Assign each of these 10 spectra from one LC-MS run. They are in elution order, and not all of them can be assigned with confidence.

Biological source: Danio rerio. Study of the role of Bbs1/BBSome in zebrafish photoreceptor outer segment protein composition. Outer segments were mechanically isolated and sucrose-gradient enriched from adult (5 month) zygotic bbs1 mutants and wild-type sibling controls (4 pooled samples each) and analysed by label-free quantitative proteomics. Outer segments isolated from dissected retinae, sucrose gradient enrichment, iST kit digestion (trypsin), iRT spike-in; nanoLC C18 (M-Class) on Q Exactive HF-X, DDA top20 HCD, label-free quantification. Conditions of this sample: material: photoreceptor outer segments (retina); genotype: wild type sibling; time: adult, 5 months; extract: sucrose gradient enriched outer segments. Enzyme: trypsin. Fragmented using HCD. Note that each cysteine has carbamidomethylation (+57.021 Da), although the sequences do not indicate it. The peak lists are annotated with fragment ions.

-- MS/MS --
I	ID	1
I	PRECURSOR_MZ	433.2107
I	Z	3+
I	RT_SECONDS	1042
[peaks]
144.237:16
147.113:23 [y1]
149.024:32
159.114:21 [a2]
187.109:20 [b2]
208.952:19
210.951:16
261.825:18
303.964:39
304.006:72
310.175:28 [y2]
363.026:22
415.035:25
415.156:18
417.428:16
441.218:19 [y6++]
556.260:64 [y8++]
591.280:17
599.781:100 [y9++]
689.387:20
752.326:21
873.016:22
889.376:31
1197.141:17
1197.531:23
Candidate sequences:
1. VSTEYRDHYK | 95%
Modifications: none
Elemental formula: C57H84N16O19
Bonds covered: 5 of 9
Protein match: Protein disulfide-isomerase tmx3a (tmx3a, A0A8M1N5Y4)

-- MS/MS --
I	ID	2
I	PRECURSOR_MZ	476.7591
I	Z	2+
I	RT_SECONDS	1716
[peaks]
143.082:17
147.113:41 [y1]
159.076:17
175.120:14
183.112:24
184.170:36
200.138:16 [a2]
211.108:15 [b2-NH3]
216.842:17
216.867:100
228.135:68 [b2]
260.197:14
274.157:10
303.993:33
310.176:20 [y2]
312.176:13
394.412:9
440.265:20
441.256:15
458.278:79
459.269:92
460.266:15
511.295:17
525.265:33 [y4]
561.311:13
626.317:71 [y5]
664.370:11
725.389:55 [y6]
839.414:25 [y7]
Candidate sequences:
1. LNVTSQYK | 98%
Modifications: none
Elemental formula: C42H69N11O14
Bonds covered: 6 of 7
Protein match: Phospholipid-transporting ATPase (atp8a2, A0AB32TK55)

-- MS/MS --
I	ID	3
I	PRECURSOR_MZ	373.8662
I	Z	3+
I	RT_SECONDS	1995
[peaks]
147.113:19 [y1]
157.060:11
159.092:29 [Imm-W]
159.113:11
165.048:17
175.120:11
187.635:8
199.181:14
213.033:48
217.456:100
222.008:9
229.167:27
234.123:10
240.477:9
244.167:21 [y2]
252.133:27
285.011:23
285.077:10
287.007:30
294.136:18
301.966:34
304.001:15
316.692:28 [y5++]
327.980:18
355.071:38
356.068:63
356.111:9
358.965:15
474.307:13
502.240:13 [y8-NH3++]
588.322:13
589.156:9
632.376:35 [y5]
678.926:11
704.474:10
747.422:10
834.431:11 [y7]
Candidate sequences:
1. VWSDPYKPK | 60%

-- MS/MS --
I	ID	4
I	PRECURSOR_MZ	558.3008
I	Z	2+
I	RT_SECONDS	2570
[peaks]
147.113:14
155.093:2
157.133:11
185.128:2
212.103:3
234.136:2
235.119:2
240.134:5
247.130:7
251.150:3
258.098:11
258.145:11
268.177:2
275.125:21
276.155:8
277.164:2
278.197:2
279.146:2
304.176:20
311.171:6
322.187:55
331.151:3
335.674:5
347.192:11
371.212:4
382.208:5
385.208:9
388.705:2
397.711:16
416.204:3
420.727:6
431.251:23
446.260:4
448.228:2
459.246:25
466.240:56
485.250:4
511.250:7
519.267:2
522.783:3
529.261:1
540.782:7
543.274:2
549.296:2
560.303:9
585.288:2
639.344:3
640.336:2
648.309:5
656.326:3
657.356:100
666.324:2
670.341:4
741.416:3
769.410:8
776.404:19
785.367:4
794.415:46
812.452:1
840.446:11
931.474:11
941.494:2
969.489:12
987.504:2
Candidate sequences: not identified

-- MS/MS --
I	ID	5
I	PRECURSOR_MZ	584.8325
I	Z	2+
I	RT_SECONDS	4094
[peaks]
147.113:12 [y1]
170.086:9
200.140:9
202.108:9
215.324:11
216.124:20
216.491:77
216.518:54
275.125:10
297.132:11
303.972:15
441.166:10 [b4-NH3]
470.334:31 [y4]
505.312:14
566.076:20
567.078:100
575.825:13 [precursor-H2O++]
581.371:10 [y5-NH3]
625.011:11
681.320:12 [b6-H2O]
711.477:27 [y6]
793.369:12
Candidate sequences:
1. QDDVLQPLIK | 85%
Modifications: none
Elemental formula: C52H89N13O17
Bonds covered: 3 of 9
Protein match: Protein piccolo isoform X1 (pcloa, A0AC58J9N3)

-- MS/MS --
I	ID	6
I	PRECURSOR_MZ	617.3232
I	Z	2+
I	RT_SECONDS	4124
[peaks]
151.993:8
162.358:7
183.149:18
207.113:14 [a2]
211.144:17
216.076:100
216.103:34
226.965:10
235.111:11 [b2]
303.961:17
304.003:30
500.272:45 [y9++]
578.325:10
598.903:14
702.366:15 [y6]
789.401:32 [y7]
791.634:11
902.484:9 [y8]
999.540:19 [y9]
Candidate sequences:
1. FSPLSPLEESK | 90%
Modifications: none
Elemental formula: C56H88N12O19
Bonds covered: 4 of 10
Protein match: Uncharacterized protein map1ab isoform X1 (map1ab, A0AC58IY35)

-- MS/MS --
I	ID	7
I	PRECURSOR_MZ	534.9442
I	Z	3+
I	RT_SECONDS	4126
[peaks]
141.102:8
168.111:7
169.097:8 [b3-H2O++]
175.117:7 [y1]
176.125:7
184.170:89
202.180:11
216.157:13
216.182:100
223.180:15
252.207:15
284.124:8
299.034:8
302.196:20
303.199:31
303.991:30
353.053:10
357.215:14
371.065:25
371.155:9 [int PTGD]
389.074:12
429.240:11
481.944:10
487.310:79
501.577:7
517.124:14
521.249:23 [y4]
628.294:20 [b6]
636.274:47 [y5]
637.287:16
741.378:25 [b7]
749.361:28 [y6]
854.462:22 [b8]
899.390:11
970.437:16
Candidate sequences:
1. KEPTGDILLDMTNR | 90%
Modifications: none
Elemental formula: C67H115N19O24S
Bonds covered: 6 of 13
Protein match: P-type phospholipid transporter (abca4b, F1R045)

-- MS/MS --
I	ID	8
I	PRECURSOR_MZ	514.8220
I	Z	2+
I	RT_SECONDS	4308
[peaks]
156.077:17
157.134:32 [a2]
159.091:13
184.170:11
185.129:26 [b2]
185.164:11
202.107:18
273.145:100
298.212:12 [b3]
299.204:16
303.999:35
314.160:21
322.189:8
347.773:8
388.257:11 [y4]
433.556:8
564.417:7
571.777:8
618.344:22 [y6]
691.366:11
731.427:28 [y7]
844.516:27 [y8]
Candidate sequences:
1. ALILTEIGAK | 90%
Modifications: none
Elemental formula: C47H85N11O14
Bonds covered: 4 of 9
Protein match: Inositol-1-monophosphatase (impa2, Q503S9)

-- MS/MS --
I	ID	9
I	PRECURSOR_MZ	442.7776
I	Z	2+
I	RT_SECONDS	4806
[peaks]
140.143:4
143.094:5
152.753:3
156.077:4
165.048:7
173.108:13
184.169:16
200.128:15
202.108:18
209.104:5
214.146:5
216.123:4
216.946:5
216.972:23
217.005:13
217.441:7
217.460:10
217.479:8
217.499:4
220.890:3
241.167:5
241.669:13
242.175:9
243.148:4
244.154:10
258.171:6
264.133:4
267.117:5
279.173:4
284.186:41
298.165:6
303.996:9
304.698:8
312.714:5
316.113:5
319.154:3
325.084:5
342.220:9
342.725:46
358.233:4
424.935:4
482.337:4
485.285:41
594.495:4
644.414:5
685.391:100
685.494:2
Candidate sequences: no confident match

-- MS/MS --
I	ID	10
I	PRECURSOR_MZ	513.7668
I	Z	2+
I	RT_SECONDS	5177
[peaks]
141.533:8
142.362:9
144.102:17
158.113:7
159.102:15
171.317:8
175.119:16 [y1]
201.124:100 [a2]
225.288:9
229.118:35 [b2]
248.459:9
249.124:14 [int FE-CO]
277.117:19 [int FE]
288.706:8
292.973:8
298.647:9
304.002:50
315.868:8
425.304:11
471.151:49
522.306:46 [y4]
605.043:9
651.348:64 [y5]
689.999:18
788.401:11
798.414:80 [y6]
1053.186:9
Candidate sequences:
1. DLFEALYR | 85%
Modifications: none
Elemental formula: C48H71N11O14
Bonds covered: 4 of 7
Protein match: Acetylserotonin O-methyltransferase (asmt, A0A8M3B5X1)